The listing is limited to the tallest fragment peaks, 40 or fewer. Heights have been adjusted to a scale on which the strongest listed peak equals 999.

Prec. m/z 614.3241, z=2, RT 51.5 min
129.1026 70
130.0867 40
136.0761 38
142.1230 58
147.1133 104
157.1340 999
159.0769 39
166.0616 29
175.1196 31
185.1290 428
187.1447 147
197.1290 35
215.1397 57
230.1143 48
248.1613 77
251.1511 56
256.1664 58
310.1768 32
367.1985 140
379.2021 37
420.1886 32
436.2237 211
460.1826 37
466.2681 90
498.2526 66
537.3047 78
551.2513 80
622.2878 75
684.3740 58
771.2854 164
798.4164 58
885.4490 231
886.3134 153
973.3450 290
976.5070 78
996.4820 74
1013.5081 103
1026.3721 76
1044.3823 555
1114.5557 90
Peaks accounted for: 147.1133 y1 +K | 310.1768 y2 +Y | 367.1985 y3 +G | 466.2681 y4 +V | 537.3047 y5 +A | 684.3740 y6 +F | 798.4164 y7 +N | 885.4490 y8 +S | 1013.5081 y9 +Q | 1114.5557 y10 +T | 215.1397 b2 +IT | 129.1026 y1-H2O | 130.0867 y1-NH3 | 996.4820 y9-NH3 | 498.2526 y9-H2O++ | 197.1290 b2-H2O | 187.1447 a2 | 420.1886 int. SNFA | 136.0761 imm(Y)
Proposed peptide: ITQSNFAVGYK (prob. 99%)
PTMs: none
Molecular formula: C56H86N14O17
Calculated mass: 1226.6295 Da
Intensity explained: 30%
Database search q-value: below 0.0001
Order taken from the database: none

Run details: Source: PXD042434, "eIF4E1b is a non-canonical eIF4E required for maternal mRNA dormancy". Source species: Danio rerio. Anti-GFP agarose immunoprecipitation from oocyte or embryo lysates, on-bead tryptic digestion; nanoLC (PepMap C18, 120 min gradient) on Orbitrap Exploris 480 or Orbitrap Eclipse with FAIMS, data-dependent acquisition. The sample was digested using trypsin. Which fragmentation method? HCD.